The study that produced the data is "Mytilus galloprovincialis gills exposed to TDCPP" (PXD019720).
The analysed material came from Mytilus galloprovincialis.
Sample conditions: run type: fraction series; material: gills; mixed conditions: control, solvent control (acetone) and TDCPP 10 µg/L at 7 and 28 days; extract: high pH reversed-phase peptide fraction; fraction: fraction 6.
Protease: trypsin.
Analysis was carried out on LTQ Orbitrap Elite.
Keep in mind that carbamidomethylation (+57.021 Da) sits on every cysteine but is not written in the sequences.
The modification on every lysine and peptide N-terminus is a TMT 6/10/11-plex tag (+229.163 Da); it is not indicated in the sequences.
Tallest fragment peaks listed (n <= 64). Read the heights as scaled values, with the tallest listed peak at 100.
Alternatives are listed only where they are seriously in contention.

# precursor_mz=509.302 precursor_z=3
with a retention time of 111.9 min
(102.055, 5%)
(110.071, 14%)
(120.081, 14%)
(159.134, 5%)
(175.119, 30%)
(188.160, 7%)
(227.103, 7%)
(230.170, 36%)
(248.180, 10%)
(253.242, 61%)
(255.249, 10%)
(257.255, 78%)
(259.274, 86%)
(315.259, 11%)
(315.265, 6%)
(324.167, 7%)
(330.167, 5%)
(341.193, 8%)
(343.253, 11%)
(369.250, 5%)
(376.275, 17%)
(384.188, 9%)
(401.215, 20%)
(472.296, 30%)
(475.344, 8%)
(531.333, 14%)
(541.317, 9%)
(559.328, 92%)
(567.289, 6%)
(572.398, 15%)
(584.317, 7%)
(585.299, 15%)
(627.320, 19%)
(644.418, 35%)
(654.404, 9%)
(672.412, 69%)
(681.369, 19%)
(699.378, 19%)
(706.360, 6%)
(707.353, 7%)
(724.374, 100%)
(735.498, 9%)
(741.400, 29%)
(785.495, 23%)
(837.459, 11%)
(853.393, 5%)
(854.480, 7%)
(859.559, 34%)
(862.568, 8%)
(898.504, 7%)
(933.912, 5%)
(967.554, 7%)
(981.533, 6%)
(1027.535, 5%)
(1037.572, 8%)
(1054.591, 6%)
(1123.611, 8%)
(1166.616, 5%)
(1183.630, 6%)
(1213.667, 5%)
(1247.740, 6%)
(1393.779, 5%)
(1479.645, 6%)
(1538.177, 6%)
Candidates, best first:
1. LESLLPSRPER	0.99
Modifications: only the fixed ones
Calculated mass: 1524.8827 Da
Matched intensity: 53%
Bonds covered: 7 of 10
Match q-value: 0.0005
From protein: DnaJ homolog subfamily A member 2 (MGAL_10B049415, A0A8B6CJG7)
Protein positions: 307-317
Taxon: Mytilus galloprovincialis
Precursor neutral mass: 1524.884 Da
Residues the ladder does not order: P6-R8, P9-E10
Peak identities:
ion	m/z
y1	175.119
y3	401.215
y6	741.400
y7	854.480
y9	1054.591
b1	343.253
b2	472.296
b3	559.328
b4	672.412
b5	785.495
y3-NH3	384.188
y5-NH3	627.320
y6-NH3	724.374
y7-NH3	837.459
y9-NH3	1037.572
y10-NH3	1166.616
b3-H2O	541.317
b4-H2O	654.404
a1	315.259
a3	531.333
a4	644.418
int(PE)	227.103
int(ESL)	330.167
int(PSR)	341.193
int(PSRPE)	567.289
Imm-E	102.055
tag ion	230.170